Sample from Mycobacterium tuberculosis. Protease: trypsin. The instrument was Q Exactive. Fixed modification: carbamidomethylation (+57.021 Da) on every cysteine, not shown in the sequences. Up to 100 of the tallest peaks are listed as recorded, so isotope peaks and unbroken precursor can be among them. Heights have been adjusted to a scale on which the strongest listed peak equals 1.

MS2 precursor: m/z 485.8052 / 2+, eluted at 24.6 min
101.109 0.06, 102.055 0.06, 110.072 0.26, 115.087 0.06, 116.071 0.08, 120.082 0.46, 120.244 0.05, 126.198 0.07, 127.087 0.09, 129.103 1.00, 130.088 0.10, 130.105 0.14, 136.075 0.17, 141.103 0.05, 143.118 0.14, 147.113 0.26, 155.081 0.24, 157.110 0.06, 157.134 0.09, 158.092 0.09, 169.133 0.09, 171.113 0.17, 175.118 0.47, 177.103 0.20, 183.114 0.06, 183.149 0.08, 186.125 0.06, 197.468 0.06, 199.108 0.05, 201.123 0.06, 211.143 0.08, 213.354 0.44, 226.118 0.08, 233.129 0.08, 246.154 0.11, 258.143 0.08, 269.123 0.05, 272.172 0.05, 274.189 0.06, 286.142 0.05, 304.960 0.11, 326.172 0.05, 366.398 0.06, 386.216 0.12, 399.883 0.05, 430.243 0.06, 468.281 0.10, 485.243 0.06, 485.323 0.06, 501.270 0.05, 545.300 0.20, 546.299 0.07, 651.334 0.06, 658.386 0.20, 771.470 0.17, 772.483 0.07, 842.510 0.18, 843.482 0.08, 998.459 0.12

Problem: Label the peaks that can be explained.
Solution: 175.118 -> y1; 545.300 -> y5; 658.386 -> y6; 771.470 -> y7; 842.510 -> y8; 158.092 -> y1-NH3; 183.114 -> b2-NH3; 101.109 -> a1; 102.055 -> imm(E); 546.299 -> y5 isotope

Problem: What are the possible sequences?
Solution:
- KAILGALER (0.99)

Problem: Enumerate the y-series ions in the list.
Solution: y1, y5, y6, y7 and y8.